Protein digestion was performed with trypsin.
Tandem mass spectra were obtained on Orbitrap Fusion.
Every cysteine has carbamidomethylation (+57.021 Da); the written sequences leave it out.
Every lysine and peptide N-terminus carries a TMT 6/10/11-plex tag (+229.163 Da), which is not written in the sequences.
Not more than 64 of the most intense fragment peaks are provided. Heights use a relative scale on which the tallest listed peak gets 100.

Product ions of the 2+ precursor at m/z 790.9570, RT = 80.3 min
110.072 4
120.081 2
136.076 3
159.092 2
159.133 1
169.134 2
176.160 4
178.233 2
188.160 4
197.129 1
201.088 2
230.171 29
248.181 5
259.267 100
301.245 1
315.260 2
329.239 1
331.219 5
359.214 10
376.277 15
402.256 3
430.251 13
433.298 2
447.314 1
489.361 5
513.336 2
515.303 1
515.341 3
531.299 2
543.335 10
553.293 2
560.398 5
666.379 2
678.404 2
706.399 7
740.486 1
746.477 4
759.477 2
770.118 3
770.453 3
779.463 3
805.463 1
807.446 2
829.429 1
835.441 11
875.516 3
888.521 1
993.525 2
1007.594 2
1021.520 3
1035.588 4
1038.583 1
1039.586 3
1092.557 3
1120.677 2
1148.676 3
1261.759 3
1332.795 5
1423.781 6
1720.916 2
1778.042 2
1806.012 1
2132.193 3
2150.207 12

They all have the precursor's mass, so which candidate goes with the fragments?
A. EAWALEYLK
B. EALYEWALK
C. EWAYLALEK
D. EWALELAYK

Pick B, EALYEWALK. The counts of b and y ions that match are 5 for A, 13 for B, 2 for C and 2 for D.

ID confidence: 99%
Peaks accounted for:
230.171  intact tag
376.277  y1+
430.251  b2+
835.441  b5+
543.335  b3+
359.214  b1+
706.399  b4+
560.398  y3+
489.361  y2+
331.219  a1+
746.477  y4+
402.256  a2+
1021.520  b6+
515.341  a3+
1092.557  b7+
136.076  Imm-Y
875.516  y5+
807.446  a5+
993.525  a6+
678.404  a4+
159.092  Imm-W
1038.583  y6+